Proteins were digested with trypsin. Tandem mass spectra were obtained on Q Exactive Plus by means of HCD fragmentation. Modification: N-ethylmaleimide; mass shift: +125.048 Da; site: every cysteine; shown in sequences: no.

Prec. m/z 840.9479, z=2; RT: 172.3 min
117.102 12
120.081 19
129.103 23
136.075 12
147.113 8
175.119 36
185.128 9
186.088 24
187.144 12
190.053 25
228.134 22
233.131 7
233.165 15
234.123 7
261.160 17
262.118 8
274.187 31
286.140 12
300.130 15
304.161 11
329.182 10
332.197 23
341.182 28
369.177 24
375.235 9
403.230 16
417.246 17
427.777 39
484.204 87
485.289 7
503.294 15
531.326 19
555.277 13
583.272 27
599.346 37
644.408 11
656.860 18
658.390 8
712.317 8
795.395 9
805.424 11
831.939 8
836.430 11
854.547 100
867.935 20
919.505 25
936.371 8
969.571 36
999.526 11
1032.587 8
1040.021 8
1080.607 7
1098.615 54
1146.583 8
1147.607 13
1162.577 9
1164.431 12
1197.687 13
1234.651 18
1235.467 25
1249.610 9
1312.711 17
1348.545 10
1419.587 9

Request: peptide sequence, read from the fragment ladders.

Neutral mass 1679.881 Da (precursor m/z 840.9479, 2+).

Beginning at water plus a proton (19.018), read the y ions from the C-terminus:
y1 175.119: +156.101 = R
y2 274.187: +99.068 = V
y3 403.230: +129.043 = E
y4 531.326: +128.096 = K
y5 644.408: +113.082 = L/I
y7 854.547: +210.139 = a gap, perhaps L/I + P
y8 969.571: +115.024 = D
y9 1098.615: +129.044 = E
y10 1197.687: +99.072 = V
y11 1312.711: +115.024 = D
How far from the last y ion to MH+? 368.18 = a gap (residues unknown)

From the N-terminus, the b series, with one proton (1.007) as its origin:
b 369.177: +368.170 = a gap (residues unknown)
b 484.204: +115.027 = D
b 583.272: +99.068 = V
b 712.317: +129.045 = E

Sequence with mass gaps: [368.170 Da]DVED[210.139 Da]LKEVR. I and L are not distinguished.

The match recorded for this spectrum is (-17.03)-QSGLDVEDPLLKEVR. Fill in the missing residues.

(-17.03)-QSGL weighs 368.170, for the gap of 368.170.
PL weighs 210.137, for the gap of 210.139.
The peptide's calculated mass is 1679.873 Da.

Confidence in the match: very strong, 99%
Assigned peaks: 854.547 is y7; 484.204 is b5; 1098.615 is y9; 427.777 is y7(2+); 599.346 is y10(2+); 969.571 is y8; 175.119 is y1; 274.187 is y2; 341.182 is a4; 583.272 is b6; 369.177 is b4; 531.326 is y4; 656.860 is y11(2+); 1312.711 is y11; 403.230 is y3; 1197.687 is y10; 555.277 is a6; 286.140 is internal GLD; 644.408 is y5; 831.939 is parent-H2O(2+); 712.317 is b7; 485.289 is y8(2+); 1080.607 is y9-H2O
Probable second peptide in the scan: LFALACSSECETR, 2+, precursor 840.37. Ions: 261.160 is b2; 332.197 is b3; 936.371 is y7; 1164.431 is y8; 1235.467 is y9; 1348.545 is y10; 1419.587 is y11